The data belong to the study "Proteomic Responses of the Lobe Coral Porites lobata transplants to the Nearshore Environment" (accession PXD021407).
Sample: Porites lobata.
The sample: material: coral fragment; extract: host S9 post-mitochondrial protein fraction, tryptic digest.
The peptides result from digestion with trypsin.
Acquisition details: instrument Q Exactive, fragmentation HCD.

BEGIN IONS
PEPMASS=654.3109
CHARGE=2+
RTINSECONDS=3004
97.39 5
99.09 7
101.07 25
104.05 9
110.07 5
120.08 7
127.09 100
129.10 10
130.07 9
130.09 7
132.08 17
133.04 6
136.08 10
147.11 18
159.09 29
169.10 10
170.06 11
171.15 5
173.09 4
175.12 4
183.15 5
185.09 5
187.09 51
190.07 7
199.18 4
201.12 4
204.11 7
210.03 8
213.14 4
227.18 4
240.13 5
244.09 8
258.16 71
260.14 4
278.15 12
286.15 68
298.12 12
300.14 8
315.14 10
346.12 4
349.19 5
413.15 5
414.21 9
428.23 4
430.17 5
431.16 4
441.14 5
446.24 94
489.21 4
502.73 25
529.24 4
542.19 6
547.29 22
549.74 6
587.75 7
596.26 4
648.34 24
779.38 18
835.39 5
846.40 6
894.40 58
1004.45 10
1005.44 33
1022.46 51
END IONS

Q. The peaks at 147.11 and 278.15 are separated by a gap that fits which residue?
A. Here the gap is 131.04, a match for methionine (M) with its residue mass of 131.04.

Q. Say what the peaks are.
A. 147.11 = y1+; 278.15 = y2+; 349.19 = y3+; 446.24 = y4+; 547.29 = y5+; 648.34 = y6+; 779.38 = y7+; 894.40 = y8+; 1022.46 = y9+; 286.15 = b2+; 414.21 = b3+; 529.24 = b4+; 129.10 = y1-H2O+; 130.09 = y1-NH3+; 260.14 = y2-H2O+; 428.23 = y4-H2O+; 1004.45 = y9-H2O+; 1005.44 = y9-NH3+; 502.73 = y9-H2O++; 596.26 = y10-NH3++; 258.16 = a2+; 169.10 = internal PA; 244.09 = internal QD; 300.14 = internal PAM; 315.14 = internal WQ; 430.17 = internal WQD; 101.07 = immonium Q; 104.05 = immonium M; 159.09 = immonium W

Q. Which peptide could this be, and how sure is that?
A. VWQDMTTPAMK (confidence 0.99)

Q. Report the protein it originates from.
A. Alpha-glucosidase (PLOB_00004535, A0ABN8N9R5), residues 474 to 484.